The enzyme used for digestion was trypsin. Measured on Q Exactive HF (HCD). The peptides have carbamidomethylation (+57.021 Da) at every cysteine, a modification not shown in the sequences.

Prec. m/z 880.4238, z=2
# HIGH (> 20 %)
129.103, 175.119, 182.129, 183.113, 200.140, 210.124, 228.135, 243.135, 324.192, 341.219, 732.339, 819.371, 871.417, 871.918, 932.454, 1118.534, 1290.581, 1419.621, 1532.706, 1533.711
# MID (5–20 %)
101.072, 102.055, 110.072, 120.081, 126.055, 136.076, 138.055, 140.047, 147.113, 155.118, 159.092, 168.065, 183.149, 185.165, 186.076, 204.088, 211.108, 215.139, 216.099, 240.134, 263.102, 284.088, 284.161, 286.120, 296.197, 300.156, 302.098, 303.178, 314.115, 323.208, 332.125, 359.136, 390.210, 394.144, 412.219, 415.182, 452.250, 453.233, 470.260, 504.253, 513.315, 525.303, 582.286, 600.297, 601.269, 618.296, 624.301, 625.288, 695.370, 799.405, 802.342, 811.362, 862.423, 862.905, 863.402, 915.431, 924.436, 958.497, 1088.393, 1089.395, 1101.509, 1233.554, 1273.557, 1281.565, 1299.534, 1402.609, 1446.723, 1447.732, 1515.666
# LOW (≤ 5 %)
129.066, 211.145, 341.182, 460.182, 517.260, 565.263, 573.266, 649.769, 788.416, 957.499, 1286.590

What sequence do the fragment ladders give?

Since the precursor at m/z 880.4238 has charge 2+, its neutral mass is 1758.833 Da.

y series, reading in from the C-terminus, initial value water plus a proton (19.018):
y1 175.119: +156.101 = R
y2 303.178: +128.059 = Q
y3 390.210: +87.032 = S
y4 504.253: +114.043 = N
y5 618.296: +114.043 = N
y6 732.339: +114.043 = N
y7 819.371: +87.032 = S
y8 932.454: +113.083 = L/I
y9 1118.534: +186.080 = W
y10 1233.554: +115.020 = D
y11 1290.581: +57.027 = G
y12 1419.621: +129.040 = E
y13 1532.706: +113.085 = L/I
MH+ minus the last y ion: 227.13 = possibly A + R, or L/I + N, or Q + V

We read the b series from the N-terminus, starting from a proton (1.007):
b2 228.135: +227.128 = possibly A + R, or L/I + N, or Q + V
b3 341.219: +113.084 = L/I
b4 470.260: +129.041 = E

From these steps alone: (227.128 Da)LEGDWLSNNNSQR. Any L could be I.

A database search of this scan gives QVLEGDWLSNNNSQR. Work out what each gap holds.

The gap of 227.128 is QV, calculated 227.127.
Total: 1758.829 Da calculated, 1758.833 Da from the precursor.

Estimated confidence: confident, 99%
Peak identities: 101.072: a1, 102.055: imm(E), 159.092: imm(W), 175.119: y1, 200.140: a2, 210.124: b2-18, 211.108: b2-17, 215.139: LE-28 internal, 216.099: SQ internal, 228.135: b2, 243.135: LE internal, 284.088: EGD-18 internal, 300.156: LEG internal, 302.098: EGD internal, 303.178: y2, 323.208: b3-18, 324.192: b3-17, 341.219: b3, 359.136: GDW internal, 390.210: y3, 415.182: LEGD internal, 452.250: b4-18, 453.233: b4-17, 470.260: b4, 504.253: y4, 601.269: y5-17, 618.296: y5, 624.301: b6-18, 625.288: b6-17, 732.339: y6, 802.342: y7-17, 811.362: b7-17, 819.371: y7, 871.417: p-18^2+, 871.918: p-18^2+ M+1, 915.431: y8-17, 932.454: y8, 1101.509: y9-17, 1118.534: y9, 1233.554: y10, 1273.557: y11-17, 1290.581: y11, 1402.609: y12-17, 1419.621: y12, 1532.706: y13, 1533.711: y13 M+1